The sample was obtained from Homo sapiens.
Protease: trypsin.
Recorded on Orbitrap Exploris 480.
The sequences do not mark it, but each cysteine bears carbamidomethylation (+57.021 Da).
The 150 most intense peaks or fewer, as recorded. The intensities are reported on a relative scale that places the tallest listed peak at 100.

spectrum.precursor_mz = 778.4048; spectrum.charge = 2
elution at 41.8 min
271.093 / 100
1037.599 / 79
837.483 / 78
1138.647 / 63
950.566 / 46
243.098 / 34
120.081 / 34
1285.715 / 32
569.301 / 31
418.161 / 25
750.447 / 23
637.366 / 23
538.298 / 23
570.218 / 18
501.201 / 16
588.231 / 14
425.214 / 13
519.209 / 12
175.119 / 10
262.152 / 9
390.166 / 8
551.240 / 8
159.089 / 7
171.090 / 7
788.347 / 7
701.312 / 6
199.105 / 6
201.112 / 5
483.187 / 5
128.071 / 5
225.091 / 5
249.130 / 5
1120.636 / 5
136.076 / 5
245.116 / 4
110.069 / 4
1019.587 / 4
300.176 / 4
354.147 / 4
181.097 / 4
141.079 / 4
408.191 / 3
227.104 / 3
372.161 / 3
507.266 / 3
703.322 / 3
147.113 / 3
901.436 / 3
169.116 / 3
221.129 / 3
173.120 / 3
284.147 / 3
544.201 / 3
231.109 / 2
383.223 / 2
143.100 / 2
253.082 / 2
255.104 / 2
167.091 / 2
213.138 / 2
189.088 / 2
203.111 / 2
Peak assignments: 271.093 b2+, 1037.599 y9+, 837.483 y7+, 1138.647 y10+, 950.566 y8+, 243.098 a2+, 120.081 Imm-F, 1285.715 y11+, 418.161 b3+, 750.447 y6+, 637.366 y5+, 538.298 y4+, 501.201 b4-H2O+, 588.231 b5-H2O+, 425.214 y3+, 519.209 b4+, 175.119 y1+, 262.152 y2+, 390.166 a3+, 788.347 b7-H2O+, 701.312 b6-H2O+, 128.071 a1+, 1120.636 y10-H2O+, 136.076 Imm-Y, 1019.587 y9-H2O+, 408.191 y3-NH3+, 901.436 b8-H2O+, 253.082 b2-H2O+, 189.088 int TS
Proposed sequence: (+26)-EDFTSLSLVLYSR - 85%
Calculated mass: 1554.7930 Da
From protein: Vitamin D-binding protein (GC, P02774)
Taxon: Homo sapiens
Precursor neutral mass: 1554.795 Da
Order not shown by the fragments: E1-D2